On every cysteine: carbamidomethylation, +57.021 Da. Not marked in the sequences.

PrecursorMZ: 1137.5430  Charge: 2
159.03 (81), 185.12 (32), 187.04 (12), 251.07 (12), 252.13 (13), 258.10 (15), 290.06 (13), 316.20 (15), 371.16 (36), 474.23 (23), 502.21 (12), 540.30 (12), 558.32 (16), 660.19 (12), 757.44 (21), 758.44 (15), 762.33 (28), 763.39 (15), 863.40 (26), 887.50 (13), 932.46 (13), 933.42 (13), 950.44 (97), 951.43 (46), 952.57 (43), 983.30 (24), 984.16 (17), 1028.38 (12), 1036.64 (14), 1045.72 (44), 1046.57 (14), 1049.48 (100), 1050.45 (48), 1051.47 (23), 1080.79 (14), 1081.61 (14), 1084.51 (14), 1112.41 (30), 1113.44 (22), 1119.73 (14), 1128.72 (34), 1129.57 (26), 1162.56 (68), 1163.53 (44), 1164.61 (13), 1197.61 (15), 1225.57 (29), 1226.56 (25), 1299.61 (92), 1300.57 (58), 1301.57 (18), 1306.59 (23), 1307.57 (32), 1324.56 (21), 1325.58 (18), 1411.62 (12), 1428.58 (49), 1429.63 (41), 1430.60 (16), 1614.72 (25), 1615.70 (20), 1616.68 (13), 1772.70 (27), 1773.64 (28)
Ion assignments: 316.20 -> y2+, 558.32 -> y4+, 762.33 -> y6+, 863.40 -> y7+, 950.44 -> y8+, 1049.48 -> y9+, 1162.56 -> y10+, 1299.61 -> y11+, 1428.58 -> y12+, 1614.72 -> y13+, 1772.70 -> y15+, 371.16 -> b3+, 502.21 -> b4+, 660.19 -> b6+, 1112.41 -> b9+, 1225.57 -> b10+, 1324.56 -> b11+, 1411.62 -> b12+, 540.30 -> y4-H2O+, 932.46 -> y8-H2O+, 1306.59 -> b11-H2O+, 474.23 -> a4+, 1084.51 -> a9+, 1197.61 -> a10+, 185.12 -> y1+ or b2+, 1036.64 -> y17-H2O++ or b18-H2O++, 1045.72 -> y17++ or b18++, 1128.72 -> p-H2O++, 159.03 -> imm(W), 763.39 -> y6+ iso1, 951.43 -> y8+ iso1, 1050.45 -> y9+ iso1, 1113.44 -> b9+ iso1, 1163.53 -> y10+ iso1, 1226.56 -> b10+ iso1, 1300.57 -> y11+ iso1, 1325.58 -> b11+ iso1, 1429.63 -> y12+ iso1, 1615.70 -> y13+ iso1, 1773.64 -> y15+ iso1
What it could be:
* LAWMGTWEHLVSTGFNQMR(+10.01) | near certain
Backbone bonds with an ion: 12 of 18
Protein: Coronin-7 (CORO7, P57737)
Species: Homo sapiens
Observed mass: 2273.071 Da
Order not fixed by the main ion series: L1-W3, G5-T6, G14-F15, N16-Q17, M18-R19

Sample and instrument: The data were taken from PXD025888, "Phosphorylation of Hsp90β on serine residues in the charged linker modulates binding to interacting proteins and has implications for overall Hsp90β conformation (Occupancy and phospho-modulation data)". organism=Homo sapiens. Instrument: Orbitrap Fusion. Expect fragment mass errors of up to 0.5 m/z.